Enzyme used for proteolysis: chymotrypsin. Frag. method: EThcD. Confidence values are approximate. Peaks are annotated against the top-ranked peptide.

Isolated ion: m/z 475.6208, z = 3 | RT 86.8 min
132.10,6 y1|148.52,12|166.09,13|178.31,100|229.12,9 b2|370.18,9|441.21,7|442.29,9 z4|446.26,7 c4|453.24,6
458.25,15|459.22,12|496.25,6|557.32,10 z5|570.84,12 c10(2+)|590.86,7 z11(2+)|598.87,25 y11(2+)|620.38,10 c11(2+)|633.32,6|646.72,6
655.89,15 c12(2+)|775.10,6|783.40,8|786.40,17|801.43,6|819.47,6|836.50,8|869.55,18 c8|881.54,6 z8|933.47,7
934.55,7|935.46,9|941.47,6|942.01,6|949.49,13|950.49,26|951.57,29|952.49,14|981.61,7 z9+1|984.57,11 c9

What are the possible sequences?
DISLVVPKDRVAL (prob. 99%)

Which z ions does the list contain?
z4, z5, z8 and z11.

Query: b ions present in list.
b2.